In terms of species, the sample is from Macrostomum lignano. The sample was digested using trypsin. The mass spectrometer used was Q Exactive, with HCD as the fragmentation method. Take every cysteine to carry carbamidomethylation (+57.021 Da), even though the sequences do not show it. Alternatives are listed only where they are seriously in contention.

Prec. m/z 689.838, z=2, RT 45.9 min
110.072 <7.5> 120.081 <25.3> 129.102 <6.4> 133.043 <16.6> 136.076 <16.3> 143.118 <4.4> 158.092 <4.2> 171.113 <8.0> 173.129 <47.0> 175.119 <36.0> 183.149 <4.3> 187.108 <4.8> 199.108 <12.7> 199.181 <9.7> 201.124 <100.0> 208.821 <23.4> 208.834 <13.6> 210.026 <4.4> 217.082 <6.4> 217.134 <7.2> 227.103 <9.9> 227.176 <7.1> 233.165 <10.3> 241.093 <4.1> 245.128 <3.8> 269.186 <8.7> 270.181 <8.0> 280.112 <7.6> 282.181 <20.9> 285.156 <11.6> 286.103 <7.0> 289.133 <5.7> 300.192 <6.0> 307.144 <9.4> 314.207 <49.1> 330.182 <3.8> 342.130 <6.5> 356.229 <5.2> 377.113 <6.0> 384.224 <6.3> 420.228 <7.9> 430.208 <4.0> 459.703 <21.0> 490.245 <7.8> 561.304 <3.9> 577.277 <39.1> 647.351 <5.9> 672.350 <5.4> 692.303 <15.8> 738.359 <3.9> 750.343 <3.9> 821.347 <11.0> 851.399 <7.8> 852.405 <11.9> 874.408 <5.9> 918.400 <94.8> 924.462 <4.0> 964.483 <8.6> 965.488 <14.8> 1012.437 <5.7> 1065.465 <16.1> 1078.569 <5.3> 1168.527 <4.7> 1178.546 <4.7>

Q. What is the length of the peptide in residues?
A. Peptide length = 12 residues.

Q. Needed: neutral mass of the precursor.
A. It comes to 1377.661 Da, via (m/z − 1.00728) × 2.

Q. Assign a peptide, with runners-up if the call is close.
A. SLLFPEDSPSMR (confidence 0.99)

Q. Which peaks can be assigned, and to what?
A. 201.124 -> b2, 918.400 -> y8, 314.207 -> b3, 173.129 -> a2, 577.277 -> y5, 175.119 -> y1, 120.081 -> immonium F, 459.703 -> y8++, 1065.465 -> y9, 692.303 -> y6, 199.108 -> int. PE-CO, 821.347 -> y7, 227.103 -> int. PE, 199.181 -> int. LL-CO, 490.245 -> y4, 217.134 -> int. FP-CO, 227.176 -> int. LL, 342.130 -> int. PED, 289.133 -> y2-NH3, 1178.546 -> y10, 158.092 -> y1-NH3, 245.128 -> int. FP

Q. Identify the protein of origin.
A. EF-hand domain-containing protein (BOX15_Mlig031539g2, A0A267GKA7), residues 250 to 261 (not unique: other genes encoding it, 1).